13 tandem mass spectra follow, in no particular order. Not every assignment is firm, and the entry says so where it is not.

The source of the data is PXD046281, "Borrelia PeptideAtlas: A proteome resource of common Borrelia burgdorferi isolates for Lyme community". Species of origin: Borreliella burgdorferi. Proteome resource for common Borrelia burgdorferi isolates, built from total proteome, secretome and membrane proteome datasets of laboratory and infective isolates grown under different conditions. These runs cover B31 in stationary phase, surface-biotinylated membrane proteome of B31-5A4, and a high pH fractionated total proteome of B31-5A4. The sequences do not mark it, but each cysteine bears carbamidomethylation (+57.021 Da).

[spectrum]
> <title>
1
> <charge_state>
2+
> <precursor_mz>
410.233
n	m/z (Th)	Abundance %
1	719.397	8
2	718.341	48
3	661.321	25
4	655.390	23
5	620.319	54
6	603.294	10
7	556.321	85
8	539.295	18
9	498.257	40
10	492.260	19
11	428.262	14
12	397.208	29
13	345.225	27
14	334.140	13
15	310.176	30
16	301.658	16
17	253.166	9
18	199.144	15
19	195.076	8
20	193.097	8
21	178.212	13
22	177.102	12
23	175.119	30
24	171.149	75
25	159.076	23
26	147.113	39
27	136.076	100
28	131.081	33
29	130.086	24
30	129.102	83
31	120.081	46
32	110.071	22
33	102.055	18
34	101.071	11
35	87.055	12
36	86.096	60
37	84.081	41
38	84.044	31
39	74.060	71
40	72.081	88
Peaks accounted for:
ion	m/z
y1 +R	175.119
y3 +GL	345.225
y4 +M[Oxidation]	492.260
y5 +Q	620.319
b2 +VV	199.144
y4-CH4SO	428.262
y5-CH4SO	556.321
y5-NH3	603.294
y6-CH4SO	655.390
b3-NH3	310.176
a2	171.149
imm(V)	72.081
imm(Q-NH3)	84.044
imm(L/I)	86.096
imm(Q)	101.071
Assignment: VVQM[Oxidation]GLR at M+1
Assignment confidence: secure
Modifications: oxidation on M4; Formula: C34H63N11O10S; Monoisotopic mass: 817.4480 Da

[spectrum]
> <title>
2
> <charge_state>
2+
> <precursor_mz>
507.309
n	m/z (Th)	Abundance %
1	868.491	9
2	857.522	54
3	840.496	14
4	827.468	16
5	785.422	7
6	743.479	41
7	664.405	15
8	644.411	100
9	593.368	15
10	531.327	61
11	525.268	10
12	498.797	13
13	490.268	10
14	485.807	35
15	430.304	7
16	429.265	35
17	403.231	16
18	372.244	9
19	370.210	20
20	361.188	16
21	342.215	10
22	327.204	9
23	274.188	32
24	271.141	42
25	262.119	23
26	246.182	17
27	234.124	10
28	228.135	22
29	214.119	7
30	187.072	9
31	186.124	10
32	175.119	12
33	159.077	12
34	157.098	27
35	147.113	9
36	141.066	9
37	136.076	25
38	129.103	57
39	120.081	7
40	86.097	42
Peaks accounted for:
ion	m/z
y1 +R	175.119
y2 +V	274.188
y3 +E	403.231
y4 +K	531.327
y5 +I	644.411
y6 +V	743.479
y6 2+	372.244
y7 +N	857.522
y7 2+	429.265
y7-NH3	840.496
b5-NH3	593.368
NV-CO internal	186.124
NV internal	214.119
NVI internal	327.204
imm(L/I)	86.097
Assignment: [Acetyl]-INVIKEVR at M+1
Assignment confidence: probable
Modifications: acetylation on the N-terminus; Formula: C45H81N13O13; Monoisotopic mass: 1011.6077 Da

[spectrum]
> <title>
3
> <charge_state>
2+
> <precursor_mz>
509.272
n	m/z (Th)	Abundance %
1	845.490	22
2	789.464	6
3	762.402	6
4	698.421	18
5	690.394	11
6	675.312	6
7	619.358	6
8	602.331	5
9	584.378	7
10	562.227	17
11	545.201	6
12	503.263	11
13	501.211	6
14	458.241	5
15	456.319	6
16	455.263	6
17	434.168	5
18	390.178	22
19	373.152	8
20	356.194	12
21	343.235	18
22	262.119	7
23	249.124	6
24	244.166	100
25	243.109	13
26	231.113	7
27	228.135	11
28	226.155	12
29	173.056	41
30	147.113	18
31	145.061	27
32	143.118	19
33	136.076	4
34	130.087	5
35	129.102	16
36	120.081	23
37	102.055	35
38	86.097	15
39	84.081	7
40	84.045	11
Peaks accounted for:
ion	m/z
y1 +K	147.113
y2 +P	244.166
y3 +V	343.235
y4 +I	456.319
y5 +Q	584.378
y6 +N	698.421
y7 +F	845.490
y1-H2O	129.102
y1-NH3	130.087
y2-H2O	226.155
NQI internal	356.194
FNQ internal	390.178
NQIV internal	455.263
FNQI internal	503.263
imm(E-H2O)	84.045
imm(K-NH3)	84.081
imm(L/I)	86.097
imm(E)	102.055
imm(F)	120.081
Assignment: [Acetyl]-EFNQIVPK at M+1
Assignment confidence: probable
Modifications: acetylation on the N-terminus; Formula: C47H73N11O14; Monoisotopic mass: 1015.5338 Da

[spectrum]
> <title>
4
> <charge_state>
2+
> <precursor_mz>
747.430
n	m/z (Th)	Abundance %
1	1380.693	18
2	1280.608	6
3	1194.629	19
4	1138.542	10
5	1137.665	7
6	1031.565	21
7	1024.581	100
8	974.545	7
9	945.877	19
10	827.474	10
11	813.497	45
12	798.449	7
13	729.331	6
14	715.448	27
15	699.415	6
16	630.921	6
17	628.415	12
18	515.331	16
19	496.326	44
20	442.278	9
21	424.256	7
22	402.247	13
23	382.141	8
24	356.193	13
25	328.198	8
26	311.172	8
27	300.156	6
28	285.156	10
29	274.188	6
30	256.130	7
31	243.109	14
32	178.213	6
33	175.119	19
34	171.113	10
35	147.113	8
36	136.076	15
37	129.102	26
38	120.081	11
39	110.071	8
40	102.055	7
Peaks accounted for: -
Assignment: unassigned

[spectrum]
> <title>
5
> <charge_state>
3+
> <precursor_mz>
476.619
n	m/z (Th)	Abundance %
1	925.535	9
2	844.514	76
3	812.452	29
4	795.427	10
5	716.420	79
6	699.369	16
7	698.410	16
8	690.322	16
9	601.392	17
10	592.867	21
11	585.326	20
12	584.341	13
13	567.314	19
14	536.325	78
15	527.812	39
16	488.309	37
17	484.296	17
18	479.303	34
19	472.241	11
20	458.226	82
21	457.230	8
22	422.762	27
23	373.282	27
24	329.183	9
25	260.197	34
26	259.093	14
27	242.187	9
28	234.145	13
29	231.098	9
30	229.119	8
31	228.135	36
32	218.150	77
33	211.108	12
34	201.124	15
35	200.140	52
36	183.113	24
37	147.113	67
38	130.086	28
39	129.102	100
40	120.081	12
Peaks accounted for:
ion	m/z
y1 +K	147.113
y7	844.514
y7 2+	422.762
y8 2+ +I	479.303
b2 +LN	228.135
y1-H2O	129.102
y1-NH3	130.086
b2-NH3	211.108
a2	200.140
DLLD internal	457.230
Assignment: LNIEIDLLDLKK at M+1
Assignment confidence: favoured
Not ruled out: LN[Deamidated]IEIDLLDLKK (outside chance)

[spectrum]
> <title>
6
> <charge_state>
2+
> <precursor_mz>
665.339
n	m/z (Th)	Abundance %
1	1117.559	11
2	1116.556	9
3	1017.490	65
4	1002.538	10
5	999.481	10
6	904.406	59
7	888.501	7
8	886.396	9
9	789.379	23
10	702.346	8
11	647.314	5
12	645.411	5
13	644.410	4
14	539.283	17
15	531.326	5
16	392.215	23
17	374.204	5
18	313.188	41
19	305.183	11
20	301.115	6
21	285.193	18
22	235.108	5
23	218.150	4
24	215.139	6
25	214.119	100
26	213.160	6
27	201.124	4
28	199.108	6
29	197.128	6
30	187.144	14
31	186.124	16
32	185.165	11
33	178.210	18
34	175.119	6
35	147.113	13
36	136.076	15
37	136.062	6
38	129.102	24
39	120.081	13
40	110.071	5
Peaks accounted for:
ion	m/z
y1 +K	147.113
y3 +GT	305.183
y4 +S	392.215
y5 +F	539.283
y6 +Y	702.346
y7 +S	789.379
y8 +D	904.406
y9 +L	1017.490
y10 +V	1116.556
y1-H2O	129.102
y4-H2O	374.204
y8-H2O	886.396
y9-H2O	999.481
LV-CO internal	185.165
LV internal	213.160
FS internal	235.108
imm(F)	120.081
imm(Y)	136.076
y10 isotope	1117.559
Assignment: [Acetyl]-GLVLDSYFSGTK at M+1
Assignment confidence: secure
Modifications: acetylation on the N-terminus; Formula: C61H93N13O20; Monoisotopic mass: 1327.6660 Da

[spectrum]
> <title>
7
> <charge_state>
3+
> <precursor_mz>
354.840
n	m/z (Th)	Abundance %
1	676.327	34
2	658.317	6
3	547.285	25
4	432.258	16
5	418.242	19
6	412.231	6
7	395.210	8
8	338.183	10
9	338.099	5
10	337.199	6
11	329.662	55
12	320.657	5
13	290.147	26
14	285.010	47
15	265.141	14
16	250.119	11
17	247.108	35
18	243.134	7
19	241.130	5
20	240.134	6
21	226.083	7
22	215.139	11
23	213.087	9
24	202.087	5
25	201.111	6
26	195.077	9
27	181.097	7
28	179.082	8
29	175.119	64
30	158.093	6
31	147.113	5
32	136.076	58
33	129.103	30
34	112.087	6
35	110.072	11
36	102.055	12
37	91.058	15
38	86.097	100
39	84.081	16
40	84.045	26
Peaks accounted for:
ion	m/z
y1 +R	175.119
y2 +N[Deamidated]	290.147
y3 +K	418.242
y4 +E	547.285
y5 +E	676.327
y1-NH3	158.093
y3-NH3 2+	201.111
y4-H2O 2+	265.141
y5-H2O	658.317
y5-H2O 2+	329.662
imm(E-H2O)	84.045
imm(K-NH3)	84.081
imm(L/I)	86.097
imm(E)	102.055
imm(R-NH3)	112.087
Assignment: [Acetyl]-LTEEEKN[Deamidated]R at M+1
Assignment confidence: probable
Modifications: acetylation on the N-terminus and deamidation on N7; Formula: C43H72N12O19; Monoisotopic mass: 1060.5037 Da

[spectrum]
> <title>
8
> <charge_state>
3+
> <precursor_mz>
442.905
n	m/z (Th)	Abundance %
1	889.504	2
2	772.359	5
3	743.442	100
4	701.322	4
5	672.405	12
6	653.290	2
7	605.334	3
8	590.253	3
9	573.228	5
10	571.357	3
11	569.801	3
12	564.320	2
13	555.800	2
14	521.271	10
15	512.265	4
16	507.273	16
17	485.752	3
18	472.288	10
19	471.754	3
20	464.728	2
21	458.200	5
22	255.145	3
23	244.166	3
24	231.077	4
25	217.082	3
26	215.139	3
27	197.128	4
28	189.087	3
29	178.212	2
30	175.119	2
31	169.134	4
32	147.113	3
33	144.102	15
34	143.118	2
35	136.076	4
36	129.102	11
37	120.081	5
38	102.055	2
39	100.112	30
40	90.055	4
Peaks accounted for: -
Assignment: no reliable match

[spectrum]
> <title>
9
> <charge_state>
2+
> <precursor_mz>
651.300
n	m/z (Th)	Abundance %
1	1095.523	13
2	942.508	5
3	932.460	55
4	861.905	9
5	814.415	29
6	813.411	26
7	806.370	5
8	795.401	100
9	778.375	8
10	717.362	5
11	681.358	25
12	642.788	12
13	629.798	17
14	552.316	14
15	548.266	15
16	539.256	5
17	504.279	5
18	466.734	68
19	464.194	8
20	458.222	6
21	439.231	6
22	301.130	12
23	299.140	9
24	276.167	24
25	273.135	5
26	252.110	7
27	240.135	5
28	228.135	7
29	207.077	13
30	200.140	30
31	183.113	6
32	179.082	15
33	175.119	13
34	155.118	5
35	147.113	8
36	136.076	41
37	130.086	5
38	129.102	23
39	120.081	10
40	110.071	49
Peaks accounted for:
ion	m/z
y1 +R	175.119
y3 +TY	439.231
y4 +L	552.316
y5 +E	681.358
y6 +N	795.401
y7 +H	932.460
y7 2+	466.734
y8 +Y	1095.523
y8 2+	548.266
y6-NH3	778.375
y7-NH3 2+	458.222
y8-H2O 2+	539.256
HN internal	252.110
YH-CO internal	273.135
YH internal	301.130
imm(H)	110.071
imm(Y)	136.076
Assignment: [Acetyl]-YYHNELTYR at M+1
Assignment confidence: probable
Modifications: acetylation on the N-terminus; Formula: C60H81N15O18; Monoisotopic mass: 1299.5884 Da

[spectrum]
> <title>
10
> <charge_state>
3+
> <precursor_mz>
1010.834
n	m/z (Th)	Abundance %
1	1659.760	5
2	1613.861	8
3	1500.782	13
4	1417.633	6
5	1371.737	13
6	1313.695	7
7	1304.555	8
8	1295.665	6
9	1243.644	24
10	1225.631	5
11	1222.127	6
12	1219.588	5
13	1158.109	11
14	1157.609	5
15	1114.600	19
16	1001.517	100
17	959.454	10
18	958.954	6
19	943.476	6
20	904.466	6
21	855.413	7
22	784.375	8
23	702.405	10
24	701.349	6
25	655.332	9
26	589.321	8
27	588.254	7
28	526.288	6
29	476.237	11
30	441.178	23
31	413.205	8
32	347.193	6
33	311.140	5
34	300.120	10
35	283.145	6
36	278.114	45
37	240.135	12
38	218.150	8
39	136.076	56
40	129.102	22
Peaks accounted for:
ion	m/z
y2 +AK	218.150
y3 +E	347.193
y4 +E	476.237
y5 +L	589.321
y6 +L	702.405
y8 +SD	904.466
y9 +P	1001.517
y10 +I	1114.600
y11 +E	1243.644
y12 +K	1371.737
y13 +E	1500.782
y14 +I	1613.861
y21 2+	1157.609
y22 2+ +E	1222.127
y23 2+ +F	1295.665
y1-H2O	129.102
y11-H2O	1225.631
YF-CO internal	283.145
PSD internal	300.120
YF internal	311.140
IPSD internal	413.205
PSDLL internal	526.288
PSDLLE internal	655.332
imm(Y)	136.076
y21 2+ isotope	1158.109
Assignment: [Acetyl]-AYYFEGKDGTEIIEKEIPSDLLEEAK at M+1
Assignment confidence: secure
Modifications: acetylation on the N-terminus; Formula: C137H209N29O48; Monoisotopic mass: 3028.4805 Da

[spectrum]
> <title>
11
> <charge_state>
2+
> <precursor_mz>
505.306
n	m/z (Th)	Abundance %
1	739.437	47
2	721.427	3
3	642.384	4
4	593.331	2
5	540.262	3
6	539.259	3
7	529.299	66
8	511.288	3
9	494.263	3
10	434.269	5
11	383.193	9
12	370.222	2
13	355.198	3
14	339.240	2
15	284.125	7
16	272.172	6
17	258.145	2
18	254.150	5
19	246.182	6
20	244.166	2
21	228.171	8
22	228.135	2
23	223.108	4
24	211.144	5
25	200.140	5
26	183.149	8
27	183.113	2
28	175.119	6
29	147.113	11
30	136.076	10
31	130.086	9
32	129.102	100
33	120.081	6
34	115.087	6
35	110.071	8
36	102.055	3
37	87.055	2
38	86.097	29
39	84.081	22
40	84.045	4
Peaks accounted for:
ion	m/z
y1 +K	147.113
y2 +V	246.182
y5 +PGE	529.299
y6 +I	642.384
y7 +P	739.437
y7 2+	370.222
y8 2+ +K	434.269
y1-H2O	129.102
y1-NH3	130.086
y2-H2O	228.171
y5-H2O	511.288
y7-H2O	721.427
a3	339.240
PI-CO internal	183.149
PI internal	211.144
PGE internal	284.125
PGEV internal	383.193
PIPGE internal	494.263
PIPGEV internal	593.331
imm(E-H2O)	84.045
imm(K-NH3)	84.081
imm(L/I)	86.097
imm(E)	102.055
Assignment: [Acetyl]-VKPIPGEVK at M+1
Assignment confidence: probable
Modifications: acetylation on the N-terminus; Formula: C47H81N11O13; Monoisotopic mass: 1007.6015 Da

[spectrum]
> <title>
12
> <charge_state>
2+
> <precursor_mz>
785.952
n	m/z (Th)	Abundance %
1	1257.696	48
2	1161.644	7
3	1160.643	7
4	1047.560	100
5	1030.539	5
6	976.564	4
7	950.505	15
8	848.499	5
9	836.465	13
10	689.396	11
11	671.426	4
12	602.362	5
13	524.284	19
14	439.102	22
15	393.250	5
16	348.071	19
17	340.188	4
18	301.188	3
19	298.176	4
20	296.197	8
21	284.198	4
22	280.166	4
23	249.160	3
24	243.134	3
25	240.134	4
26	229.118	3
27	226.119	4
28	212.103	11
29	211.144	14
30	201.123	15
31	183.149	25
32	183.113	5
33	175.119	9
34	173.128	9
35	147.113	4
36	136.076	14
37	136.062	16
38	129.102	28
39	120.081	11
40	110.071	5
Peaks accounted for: -
Assignment: unknown

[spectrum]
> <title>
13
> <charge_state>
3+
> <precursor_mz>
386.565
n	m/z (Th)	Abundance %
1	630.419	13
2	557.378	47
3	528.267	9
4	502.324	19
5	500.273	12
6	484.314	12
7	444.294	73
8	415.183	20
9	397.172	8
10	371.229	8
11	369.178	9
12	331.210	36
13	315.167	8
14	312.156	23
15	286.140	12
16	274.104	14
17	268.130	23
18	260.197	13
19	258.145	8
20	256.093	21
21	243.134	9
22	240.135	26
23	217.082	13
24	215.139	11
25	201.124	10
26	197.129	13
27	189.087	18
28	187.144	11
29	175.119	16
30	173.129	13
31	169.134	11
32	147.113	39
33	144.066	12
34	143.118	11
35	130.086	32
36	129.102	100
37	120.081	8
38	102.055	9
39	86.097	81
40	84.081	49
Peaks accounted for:
ion	m/z
y1 +K	147.113
y2 +I	260.197
y3 2+ +I	187.144
y5 +EK	630.419
b1 +[Acetyl]-T	144.066
y1-H2O	129.102
y1-NH3	130.086
IEK internal	371.229
IEKI internal	484.314
imm(K-NH3)	84.081
imm(L/I)	86.097
imm(E)	102.055
Assignment: [Acetyl]-TRN[Deamidated]IEKIIK
Assignment confidence: probable
Modifications: acetylation on the N-terminus and deamidation on N3; Formula: C51H92N14O16; Monoisotopic mass: 1156.6816 Da